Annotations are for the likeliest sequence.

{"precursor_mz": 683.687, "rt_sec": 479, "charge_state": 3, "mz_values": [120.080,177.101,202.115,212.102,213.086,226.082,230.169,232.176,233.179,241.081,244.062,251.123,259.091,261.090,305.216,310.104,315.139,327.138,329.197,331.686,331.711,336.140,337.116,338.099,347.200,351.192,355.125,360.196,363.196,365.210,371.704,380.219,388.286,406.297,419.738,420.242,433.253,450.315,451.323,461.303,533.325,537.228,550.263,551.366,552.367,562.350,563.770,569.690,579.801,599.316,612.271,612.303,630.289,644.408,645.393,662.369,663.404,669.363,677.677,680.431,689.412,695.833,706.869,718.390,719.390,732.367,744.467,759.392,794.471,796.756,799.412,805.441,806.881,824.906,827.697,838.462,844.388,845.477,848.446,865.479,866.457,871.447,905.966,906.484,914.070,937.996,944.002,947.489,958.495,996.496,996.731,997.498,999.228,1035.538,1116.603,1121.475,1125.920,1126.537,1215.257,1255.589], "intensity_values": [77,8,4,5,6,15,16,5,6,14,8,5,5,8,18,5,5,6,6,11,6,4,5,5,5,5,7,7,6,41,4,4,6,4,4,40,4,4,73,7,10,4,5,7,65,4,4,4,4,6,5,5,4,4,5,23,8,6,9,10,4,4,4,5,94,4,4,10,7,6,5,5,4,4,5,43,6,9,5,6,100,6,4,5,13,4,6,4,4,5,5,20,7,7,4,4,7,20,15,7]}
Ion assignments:
mz,ion
451.323,y1
552.367,y2
680.431,y3
794.471,y4
420.242,b1
533.325,b2
662.369,b3
719.390,b4
866.457,b5
997.498,b6
1126.537,b7
1255.589,b8
663.404,y3-NH3
331.711,y3-H2O(2+)
906.484,y5-NH3
1035.538,y6-NH3
848.446,b5-H2O
838.462,a5
677.677,precursor-H2O(3+)
241.081,int. EE-H2O
259.091,int. EE
261.090,int. ME
336.140,int. GFM
120.080,immonium F
305.216,tag ion
Interpretation: [+304.2071]-DIEGFMEENQTK[+304.2071]
Probability: 0.99
Intensity explained: 59% | Protein: Microtubule-actin cross-linking factor 1, isoforms 1/2/3/4/5 (MACF1, Q9UPN3)

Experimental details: Taxonomy: Homo sapiens. The sample: run type: fraction series; material: spinal cord tissue; extract: high-pH reversed-phase peptide fraction; fraction: 54. The sample was digested using trypsin. Spectra from Orbitrap Astral, fragmentation method HCD.